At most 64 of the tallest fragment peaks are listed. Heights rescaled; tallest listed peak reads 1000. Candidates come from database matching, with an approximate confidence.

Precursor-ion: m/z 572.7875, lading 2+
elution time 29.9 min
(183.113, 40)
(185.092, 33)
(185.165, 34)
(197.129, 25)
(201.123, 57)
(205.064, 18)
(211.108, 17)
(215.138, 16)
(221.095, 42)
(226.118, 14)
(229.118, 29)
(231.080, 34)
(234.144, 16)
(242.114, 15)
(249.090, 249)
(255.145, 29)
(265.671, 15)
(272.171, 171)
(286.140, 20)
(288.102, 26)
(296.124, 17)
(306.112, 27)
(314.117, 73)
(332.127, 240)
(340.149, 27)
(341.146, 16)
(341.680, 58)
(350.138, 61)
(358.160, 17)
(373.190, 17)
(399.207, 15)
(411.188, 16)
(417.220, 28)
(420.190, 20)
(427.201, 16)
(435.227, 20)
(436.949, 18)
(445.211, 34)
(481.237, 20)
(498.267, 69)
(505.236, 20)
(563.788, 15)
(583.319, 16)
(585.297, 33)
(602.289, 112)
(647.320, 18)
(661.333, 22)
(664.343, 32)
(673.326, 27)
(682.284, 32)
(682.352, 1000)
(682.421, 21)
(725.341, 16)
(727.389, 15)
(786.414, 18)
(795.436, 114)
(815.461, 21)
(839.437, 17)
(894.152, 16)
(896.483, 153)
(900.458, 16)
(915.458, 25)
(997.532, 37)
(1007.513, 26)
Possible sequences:
- M(+15.99)TTIPSPEPR	0.99
Chemical formula: C48H81N13O17S; Matched intensity: 70%; Backbone bonds with an ion: 7 of 9; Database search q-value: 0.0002; From protein: GTPase HflX (hflX, Q8KCN0); Location: 1-10; Species: Chlorobaculum tepidum; Precursor neutral mass: 1143.560 Da; Order not fixed by the main ion series: P7-E8, P9-R10
Marked peaks: 682.352 y6, 249.090 b2, 332.127 b3-H2O, 272.171 y2, 896.483 y8, 795.436 y7, 498.267 y4, 350.138 b3, 341.680 y6++, 221.095 a2, 997.532 y9, 231.080 b2-H2O, 445.211 b4-H2O, 185.092 b2-CH4SO, 585.297 y5, 664.343 y6-H2O, 255.145 y2-NH3, 197.129 internal TI-H2O, 481.237 y4-NH3, 286.140 b3-CH4SO, 411.188 internal PSPE, 215.138 internal TI

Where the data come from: The sample was sourced from Chlorobaculum tepidum TLS. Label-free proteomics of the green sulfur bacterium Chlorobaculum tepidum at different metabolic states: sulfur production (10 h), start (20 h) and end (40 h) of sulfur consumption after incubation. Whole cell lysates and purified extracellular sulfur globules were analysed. Sample details: material: extracellular sulfur globules; time: 40 hours post incubation. Cleavage enzyme: trypsin. Fragment ions were generated by HCD.